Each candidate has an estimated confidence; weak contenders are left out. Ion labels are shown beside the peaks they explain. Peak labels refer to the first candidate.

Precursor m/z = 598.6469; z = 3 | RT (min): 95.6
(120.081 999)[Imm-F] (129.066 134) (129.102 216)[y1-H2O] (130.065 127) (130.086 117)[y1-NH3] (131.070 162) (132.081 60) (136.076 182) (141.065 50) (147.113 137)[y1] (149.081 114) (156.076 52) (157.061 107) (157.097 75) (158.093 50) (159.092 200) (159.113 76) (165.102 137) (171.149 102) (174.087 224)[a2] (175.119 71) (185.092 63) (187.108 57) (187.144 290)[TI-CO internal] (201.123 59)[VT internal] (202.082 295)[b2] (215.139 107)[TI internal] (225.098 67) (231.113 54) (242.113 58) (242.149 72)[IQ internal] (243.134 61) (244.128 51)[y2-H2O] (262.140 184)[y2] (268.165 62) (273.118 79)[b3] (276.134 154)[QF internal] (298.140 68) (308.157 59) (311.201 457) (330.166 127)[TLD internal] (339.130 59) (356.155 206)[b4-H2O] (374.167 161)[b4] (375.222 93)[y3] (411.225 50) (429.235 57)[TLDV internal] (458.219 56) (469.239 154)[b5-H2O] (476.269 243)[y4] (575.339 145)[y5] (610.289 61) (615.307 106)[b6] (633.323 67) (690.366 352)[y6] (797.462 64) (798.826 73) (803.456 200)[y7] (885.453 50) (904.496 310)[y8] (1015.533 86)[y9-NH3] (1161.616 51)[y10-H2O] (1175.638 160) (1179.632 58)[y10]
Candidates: {"NSATIQFQTLDVTLDK": "almost certain"}
Monoisotopic mass: 1792.9207 Da | Intensity explained: 61% | Backbone bonds with an ion: 12 of 15 | Protein match: Uncharacterized protein (MARPO_0112s0050, A0A2R6WC40) | Taxon: Marchantia polymorpha | Precursor neutral mass: 1792.919 Da | Order not fixed by the main ion series: N1-S2, I5-Q6, F7-Q8

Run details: Sample species: Marchantia polymorpha. enzyme=trypsin. Spectra were recorded on Orbitrap Exploris 480 using HCD fragmentation.